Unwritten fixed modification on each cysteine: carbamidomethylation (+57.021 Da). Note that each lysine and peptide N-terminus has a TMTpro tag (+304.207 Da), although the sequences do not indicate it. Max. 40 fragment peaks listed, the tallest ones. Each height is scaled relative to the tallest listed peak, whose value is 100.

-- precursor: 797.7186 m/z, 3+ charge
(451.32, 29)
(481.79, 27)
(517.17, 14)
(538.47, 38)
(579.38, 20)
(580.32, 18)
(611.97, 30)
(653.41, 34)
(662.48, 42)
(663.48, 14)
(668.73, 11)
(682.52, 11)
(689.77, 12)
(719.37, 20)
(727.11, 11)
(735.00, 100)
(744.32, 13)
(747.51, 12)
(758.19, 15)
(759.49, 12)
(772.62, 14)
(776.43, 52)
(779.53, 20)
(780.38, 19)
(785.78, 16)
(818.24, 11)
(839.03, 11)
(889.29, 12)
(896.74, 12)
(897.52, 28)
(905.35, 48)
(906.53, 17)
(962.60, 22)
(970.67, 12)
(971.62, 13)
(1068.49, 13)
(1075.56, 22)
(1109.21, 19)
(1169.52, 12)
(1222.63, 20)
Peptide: SPTDWALFTYEGNSN(+0.98)DIR (prob. 0.40) / SPTDWALFTYEGN(+0.98)SNDIR (prob. 0.40) / another sequence or form (prob. 0.20)
Positional isomers that this scan does not fully resolve.
Source protein: Drebrin-like protein (DBNL, Q9UJU6) | Location: 24-41 | Observed mass: 2390.134 Da
Matched peaks for the leading candidate: y6 at 719.37 | y7 at 776.43 | y8 at 905.35 | y9 at 1068.49 | y10 at 1169.52 | b6 at 962.60 | b7 at 1075.56 | b7++ at 538.47 | b8 at 1222.63 | b8++ at 611.97 | b9++ at 662.48 | b17++ at 1109.21 | b9-H2O++ at 653.41 | b10-H2O++ at 735.00 | y8 isotope at 906.53

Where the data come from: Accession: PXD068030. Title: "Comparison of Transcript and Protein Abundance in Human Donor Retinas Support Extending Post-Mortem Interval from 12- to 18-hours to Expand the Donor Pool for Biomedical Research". The sample was sourced from Homo sapiens. Conditions of this sample: material: retina (macular punch inferior to fovea); mixed in multiplex: post-mortem interval 12 h and 18 h, 7 donors; fraction: high pH fraction 26% acetonitrile. The sample was digested using trypsin. Instrument: Orbitrap Eclipse; fragmentation: CID. MS2 resolution: low (0.5 m/z tolerance).